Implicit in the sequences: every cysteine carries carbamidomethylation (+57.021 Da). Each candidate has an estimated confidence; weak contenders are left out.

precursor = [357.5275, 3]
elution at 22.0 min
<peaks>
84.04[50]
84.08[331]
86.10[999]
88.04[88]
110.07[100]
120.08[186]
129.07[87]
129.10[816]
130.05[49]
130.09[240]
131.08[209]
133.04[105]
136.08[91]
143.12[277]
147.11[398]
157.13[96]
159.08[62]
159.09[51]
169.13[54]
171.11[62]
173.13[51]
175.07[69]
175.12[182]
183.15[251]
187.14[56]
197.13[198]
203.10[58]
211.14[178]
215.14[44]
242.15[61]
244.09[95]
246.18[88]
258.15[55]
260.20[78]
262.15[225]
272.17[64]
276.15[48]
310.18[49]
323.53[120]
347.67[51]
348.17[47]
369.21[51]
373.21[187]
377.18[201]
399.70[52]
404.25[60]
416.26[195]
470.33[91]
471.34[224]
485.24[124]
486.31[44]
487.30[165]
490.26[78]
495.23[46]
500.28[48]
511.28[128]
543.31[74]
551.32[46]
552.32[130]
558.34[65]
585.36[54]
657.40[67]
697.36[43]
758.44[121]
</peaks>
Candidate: AGGAGAGAAAGALR [0.90]
PTMs: none
Calculated mass: 1069.5629 Da
Mass error: -2.0 ppm
Explained intensity: 20%
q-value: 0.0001
Protein match: Ryanodine receptor 1 (Ryr1, E9PZQ0)
Residues: 4340-4353
Residues the ladder does not order: A1-G2, G3-A8, G11-L13
Ions assigned: imm(L/I) 86.10, y4 416.26, y1 175.12, y5 487.30, b2 129.07, y6 558.34, b8-H2O 495.23

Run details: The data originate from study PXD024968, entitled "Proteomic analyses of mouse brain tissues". Sample origin: Mus musculus. The protease here was trypsin. These are HCD spectra acquired on Q Exactive HF.